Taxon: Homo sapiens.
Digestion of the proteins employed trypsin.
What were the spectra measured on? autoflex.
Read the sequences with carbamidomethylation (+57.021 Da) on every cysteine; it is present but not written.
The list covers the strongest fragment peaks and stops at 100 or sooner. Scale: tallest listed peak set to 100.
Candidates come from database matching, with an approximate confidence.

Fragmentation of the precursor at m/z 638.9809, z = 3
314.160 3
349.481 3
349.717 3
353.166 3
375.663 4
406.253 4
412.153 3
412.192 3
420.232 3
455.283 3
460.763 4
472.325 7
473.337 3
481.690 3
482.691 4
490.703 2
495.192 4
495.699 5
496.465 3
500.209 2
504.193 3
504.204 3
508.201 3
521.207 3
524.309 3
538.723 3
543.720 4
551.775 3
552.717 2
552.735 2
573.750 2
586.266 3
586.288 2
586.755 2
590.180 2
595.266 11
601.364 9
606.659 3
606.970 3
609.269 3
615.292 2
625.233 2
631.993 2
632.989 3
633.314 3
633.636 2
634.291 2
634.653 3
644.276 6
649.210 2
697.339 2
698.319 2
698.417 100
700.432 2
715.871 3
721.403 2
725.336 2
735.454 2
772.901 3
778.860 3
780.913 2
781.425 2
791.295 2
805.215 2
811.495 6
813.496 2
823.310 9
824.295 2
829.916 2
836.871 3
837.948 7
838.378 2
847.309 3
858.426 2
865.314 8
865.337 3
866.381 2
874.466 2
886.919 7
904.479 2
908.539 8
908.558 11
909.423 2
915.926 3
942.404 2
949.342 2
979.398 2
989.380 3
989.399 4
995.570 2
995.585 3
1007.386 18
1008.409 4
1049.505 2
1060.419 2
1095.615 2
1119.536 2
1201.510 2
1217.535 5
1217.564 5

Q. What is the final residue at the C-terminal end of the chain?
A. Residue: arginine (R).

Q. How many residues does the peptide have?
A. Number of residues: 18.

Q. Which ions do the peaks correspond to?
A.
472.325,y4
601.364,y5
698.417,y6
349.717,y6^2
811.495,y7
406.253,y7^2
908.558,y8
995.585,y9
772.901,y13^2
829.916,y14^2
858.426,y15^2
823.310,b8
412.153,b8^2
1007.386,b10
504.204,b10^2
552.735,b11^2
1217.535,b12
609.269,b12^2
778.860,b15^2
780.913,y14-98^2
837.948,y16-98^2
725.336,b8-98
909.423,b10-98
989.380,b10-18
495.192,b10-18^2
543.720,b11-18^2
1119.536,b12-98
979.398,a10
632.989,p-18^3
633.314,p-17^3
524.309,internal PELAL

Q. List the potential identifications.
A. AAGGNS[Phospho]REPSPLPELALR (prob. 99%)

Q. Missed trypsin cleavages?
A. 1 missed, following R7.